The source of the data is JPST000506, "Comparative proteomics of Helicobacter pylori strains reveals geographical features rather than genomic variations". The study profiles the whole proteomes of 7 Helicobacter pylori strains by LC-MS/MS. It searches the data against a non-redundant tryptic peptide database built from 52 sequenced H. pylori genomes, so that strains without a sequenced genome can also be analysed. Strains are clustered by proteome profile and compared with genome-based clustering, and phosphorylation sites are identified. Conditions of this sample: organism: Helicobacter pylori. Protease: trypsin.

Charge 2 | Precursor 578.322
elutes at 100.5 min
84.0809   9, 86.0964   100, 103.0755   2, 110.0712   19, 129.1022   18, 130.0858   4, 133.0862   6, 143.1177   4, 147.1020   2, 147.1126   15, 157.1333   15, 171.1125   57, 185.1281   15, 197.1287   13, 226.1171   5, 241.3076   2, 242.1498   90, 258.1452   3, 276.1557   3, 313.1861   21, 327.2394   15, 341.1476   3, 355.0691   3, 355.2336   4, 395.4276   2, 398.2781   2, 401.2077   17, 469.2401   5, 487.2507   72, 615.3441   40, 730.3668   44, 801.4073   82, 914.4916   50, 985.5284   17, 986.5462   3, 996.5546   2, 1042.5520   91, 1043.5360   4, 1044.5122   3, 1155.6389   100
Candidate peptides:
1. IGALADKPNEK [near certain, 99%]
PTMs: none
Monoisotopic mass: 1154.6295 Da
Bond coverage: 9 of 10
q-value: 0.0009
Order taken from the database: P8-N9
Explained peaks: 84.08: imm. K-17, 86.10: imm. L/I, 129.10: y1-18, 130.09: y1-17, 143.12: a2, 147.11: y1, 157.13: internal AL-28, 171.11: b2, 185.13: internal AL, 242.15: b3, 258.15: y2-18, 276.16: y2, 313.19: internal GALA, 327.24: a4, 341.15: internal PNE, 355.23: b4, 401.21: y7^2, 469.24: y4-18, 487.25: y4, 615.34: y5, 730.37: y6, 801.41: y7, 914.49: y8, 985.53: y9, 1042.55: y10, 1155.64: precursor